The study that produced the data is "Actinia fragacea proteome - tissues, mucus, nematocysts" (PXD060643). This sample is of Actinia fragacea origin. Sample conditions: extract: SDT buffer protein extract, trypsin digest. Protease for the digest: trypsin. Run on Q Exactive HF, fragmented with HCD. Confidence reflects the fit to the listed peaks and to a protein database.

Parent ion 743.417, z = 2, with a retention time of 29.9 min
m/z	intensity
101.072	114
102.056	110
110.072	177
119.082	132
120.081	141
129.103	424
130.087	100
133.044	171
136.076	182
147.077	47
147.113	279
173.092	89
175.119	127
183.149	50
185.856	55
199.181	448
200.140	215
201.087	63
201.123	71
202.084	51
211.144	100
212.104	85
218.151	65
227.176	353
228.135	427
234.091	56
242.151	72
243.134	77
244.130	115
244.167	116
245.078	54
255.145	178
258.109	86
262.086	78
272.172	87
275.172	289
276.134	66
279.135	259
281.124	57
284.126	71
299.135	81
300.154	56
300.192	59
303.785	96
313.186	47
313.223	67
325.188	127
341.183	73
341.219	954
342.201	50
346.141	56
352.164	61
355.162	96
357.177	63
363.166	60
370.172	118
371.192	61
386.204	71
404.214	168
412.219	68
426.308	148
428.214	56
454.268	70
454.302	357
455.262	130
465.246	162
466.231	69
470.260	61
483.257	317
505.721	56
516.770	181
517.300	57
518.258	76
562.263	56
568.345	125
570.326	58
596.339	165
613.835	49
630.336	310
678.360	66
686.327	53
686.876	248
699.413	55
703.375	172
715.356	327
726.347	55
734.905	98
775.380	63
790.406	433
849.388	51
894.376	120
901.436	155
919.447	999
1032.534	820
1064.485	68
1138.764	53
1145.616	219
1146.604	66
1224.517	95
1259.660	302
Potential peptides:
  ILNLIESGKNEGAK (very strong)
Modifications: none | Elemental formula: C64H112N18O22 | Monoisotopic mass: 1484.8199 Da | Share of listed intensity explained: 58% | Bonds covered: 12 of 13 | Neutral mass: 1484.819 Da
Labelled peaks:
102.06: immonium E
129.10: y1-H2O
130.09: y1-NH3
147.11: y1
199.18: a2
200.14: y2-H2O
201.12: y2-NH3
218.15: y2
227.18: b2
228.14: internal-LN
243.13: internal-IE
258.11: internal-EGA
275.17: y3
313.22: a3
341.22: b3
386.20: y4-H2O
404.21: y4
426.31: a4
454.30: b4
470.26: internal-NLIE
516.77: y10^2
518.26: y5
630.34: y12^2
678.36: y13-NH3^2
686.88: y13^2
703.38: y7
734.91: p-NH3^2
790.41: y8
901.44: y9-H2O
919.45: y9
1032.53: y10
1145.62: y11
1259.66: y12